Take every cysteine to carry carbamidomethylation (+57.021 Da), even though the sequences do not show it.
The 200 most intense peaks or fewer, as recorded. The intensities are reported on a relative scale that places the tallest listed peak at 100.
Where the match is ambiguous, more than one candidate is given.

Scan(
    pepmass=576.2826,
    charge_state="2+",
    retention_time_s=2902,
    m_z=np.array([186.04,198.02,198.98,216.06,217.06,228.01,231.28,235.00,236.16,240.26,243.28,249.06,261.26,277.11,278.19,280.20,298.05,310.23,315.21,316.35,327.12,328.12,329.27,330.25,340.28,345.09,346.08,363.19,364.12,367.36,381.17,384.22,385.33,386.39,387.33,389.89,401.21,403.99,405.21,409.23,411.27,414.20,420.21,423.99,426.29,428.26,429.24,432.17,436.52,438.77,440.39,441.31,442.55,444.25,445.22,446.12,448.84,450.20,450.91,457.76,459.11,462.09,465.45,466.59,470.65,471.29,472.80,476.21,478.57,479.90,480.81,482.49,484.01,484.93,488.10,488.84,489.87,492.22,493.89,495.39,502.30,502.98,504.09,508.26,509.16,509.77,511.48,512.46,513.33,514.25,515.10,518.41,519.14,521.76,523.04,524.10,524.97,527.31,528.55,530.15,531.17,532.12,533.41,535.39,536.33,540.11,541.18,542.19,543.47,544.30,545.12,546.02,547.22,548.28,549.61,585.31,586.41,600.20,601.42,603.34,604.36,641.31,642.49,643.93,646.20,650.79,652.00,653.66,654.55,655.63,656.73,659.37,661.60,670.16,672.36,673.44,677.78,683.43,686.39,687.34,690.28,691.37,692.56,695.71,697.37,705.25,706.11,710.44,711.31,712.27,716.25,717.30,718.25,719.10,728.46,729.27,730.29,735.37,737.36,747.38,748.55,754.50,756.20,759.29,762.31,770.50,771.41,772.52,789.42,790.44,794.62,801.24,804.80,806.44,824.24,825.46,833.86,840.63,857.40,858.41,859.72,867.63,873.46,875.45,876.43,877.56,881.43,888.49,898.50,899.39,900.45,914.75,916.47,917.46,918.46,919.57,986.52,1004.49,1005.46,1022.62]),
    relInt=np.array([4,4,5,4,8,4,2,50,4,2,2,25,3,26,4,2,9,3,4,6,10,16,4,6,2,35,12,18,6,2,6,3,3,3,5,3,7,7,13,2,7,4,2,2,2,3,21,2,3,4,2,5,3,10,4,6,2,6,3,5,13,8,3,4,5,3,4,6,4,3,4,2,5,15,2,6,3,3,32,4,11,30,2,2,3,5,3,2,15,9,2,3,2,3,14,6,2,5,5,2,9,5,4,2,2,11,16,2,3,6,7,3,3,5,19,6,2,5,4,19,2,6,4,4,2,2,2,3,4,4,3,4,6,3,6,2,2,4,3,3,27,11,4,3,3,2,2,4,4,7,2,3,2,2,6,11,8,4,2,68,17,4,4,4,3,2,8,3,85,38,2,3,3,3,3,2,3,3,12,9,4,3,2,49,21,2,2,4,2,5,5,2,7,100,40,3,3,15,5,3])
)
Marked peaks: 235.00 = y2, 249.06 = a2, 277.11 = b2, 363.19 = y3, 364.12 = y3 M+1, 405.21 = b3, 429.24 = y8-H2O++, 444.25 = y4-H2O, 493.89 = y9-H2O++ or b9-H2O++, 502.30 = b4, 502.98 = y9++ or b9++, 585.31 = b5-H2O, 586.41 = b5-H2O M+1, 603.34 = b5, 604.36 = b5 M+1, 672.36 = b6-H2O, 673.44 = b6-H2O M+1, 690.28 = b6, 691.37 = b6 M+1, 747.38 = y7, 748.55 = y7 M+1, 771.41 = b7-H2O, 772.52 = b7-H2O M+1, 789.42 = b7, 790.44 = b7 M+1, 857.40 = y8-H2O, 875.45 = y8, 876.43 = y8 M+1, 900.45 = b8-NH3, 917.46 = b8, 918.46 = b8 M+1, 1004.49 = y9 or b9
Leading candidate: FEKPTSVQSE, confident, 99%
Molecular formula: C50H78N12O19 | Monoisotopic mass: 1150.5506 Da | Cleavages seen: 7 of 9 | From protein: ATP-dependent RNA helicase dbp9 (dbp9, O60080) | Protein positions: 34-43 | Neutral mass: 1150.551 Da | Stretches of unproven order: F1-E2, S9-E10

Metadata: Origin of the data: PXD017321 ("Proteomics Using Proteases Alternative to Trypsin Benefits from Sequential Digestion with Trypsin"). The sample comes from Schizosaccharomyces pombe OY26. Sample details: strain: oy26; material: whole cell lysate; extract: in-gel digest with GluC. Digestion protease: Glu-C. Fragmentation by CID; spectra measured on LTQ Orbitrap Elite. Fragment masses are of low resolution, good to about 0.5 m/z.